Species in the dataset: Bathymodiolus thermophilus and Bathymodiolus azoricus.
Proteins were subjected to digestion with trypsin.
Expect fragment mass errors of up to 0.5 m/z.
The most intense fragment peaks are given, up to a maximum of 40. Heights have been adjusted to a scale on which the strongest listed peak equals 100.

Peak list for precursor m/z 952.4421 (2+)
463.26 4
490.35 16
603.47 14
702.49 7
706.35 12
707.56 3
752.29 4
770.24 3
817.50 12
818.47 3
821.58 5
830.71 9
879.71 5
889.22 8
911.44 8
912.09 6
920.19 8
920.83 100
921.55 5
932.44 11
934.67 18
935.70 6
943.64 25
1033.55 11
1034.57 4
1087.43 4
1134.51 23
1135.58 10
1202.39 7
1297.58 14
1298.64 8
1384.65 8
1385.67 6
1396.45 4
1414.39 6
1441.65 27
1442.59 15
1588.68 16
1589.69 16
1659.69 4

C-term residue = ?
Arginine, symbol R.

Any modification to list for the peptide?
Yes, this peptide carries oxidation on M1.

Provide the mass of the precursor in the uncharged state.
The expression (m/z − 1.00728) × 2 evaluates to 1902.870 Da.

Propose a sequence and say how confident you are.
- M(+15.99)PAFGSYTTDDVLSVER | 99%

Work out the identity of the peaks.
490.35	y4
603.47	y5
702.49	y6
817.50	y7
932.44	y8
1033.55	y9
1134.51	y10
1297.58	y11
1384.65	y12
1441.65	y13
1588.68	y14
1659.69	y15
830.71	y15^2+
463.26	b4
770.24	b7
1087.43	b10
1202.39	b11
1414.39	b13
821.58	y15-H2O^2+
752.29	b7-H2O
1396.45	b13-H2O
943.64	p-H2O^2+
818.47	y7 iso1
1034.57	y9 iso1
1135.58	y10 iso1
1298.64	y11 iso1
1385.67	y12 iso1
1442.59	y13 iso1
1589.69	y14 iso1